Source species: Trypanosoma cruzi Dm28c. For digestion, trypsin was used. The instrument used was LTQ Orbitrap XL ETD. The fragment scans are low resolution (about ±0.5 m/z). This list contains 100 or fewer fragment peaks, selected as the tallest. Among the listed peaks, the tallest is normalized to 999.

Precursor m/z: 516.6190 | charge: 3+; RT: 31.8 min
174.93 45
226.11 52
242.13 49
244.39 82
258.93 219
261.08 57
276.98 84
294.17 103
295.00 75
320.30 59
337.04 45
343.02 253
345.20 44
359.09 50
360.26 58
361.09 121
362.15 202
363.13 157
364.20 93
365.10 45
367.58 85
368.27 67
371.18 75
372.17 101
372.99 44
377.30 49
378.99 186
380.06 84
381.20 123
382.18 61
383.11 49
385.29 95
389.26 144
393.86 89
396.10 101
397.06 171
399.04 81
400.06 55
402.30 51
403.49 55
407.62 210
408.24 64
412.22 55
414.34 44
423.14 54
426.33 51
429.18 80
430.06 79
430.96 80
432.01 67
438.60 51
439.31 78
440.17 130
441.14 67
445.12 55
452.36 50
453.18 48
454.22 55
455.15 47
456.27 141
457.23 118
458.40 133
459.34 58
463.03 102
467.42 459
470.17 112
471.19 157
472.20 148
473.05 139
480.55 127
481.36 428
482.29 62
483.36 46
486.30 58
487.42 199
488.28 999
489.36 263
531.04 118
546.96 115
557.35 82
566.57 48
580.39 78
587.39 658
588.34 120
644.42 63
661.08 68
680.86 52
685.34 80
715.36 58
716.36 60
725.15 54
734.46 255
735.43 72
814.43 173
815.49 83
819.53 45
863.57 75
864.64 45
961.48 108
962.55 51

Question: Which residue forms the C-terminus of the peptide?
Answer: It is lysine (K).

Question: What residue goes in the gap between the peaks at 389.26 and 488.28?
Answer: Between the peaks lies a gap of 99.02, matching valine (V), for which the residue mass is 99.07.

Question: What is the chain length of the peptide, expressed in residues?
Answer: Its length is 13 residues.

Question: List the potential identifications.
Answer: VKEVTQEFVVQNK - 99%

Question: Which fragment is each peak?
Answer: 261.08 [y2] | 389.26 [y3] | 488.28 [y4] | 587.39 [y5] | 294.17 [y5++] | 734.46 [y6] | 367.58 [y6++] | 863.57 [y7] | 546.96 [y9++] | 456.27 [b4] | 557.35 [b5] | 685.34 [b6] | 814.43 [b7] | 961.48 [b8] | 481.36 [b8++] | 531.04 [b9++] | 580.39 [b10++] | 644.42 [b11++] | 371.18 [y3-H2O] | 372.17 [y3-NH3] | 439.31 [b4-NH3] | 489.36 [y4 iso1] | 588.34 [y5 iso1] | 735.43 [y6 iso1] | 815.49 [b7 iso1] | 864.64 [y7 iso1] | 962.55 [b8 iso1]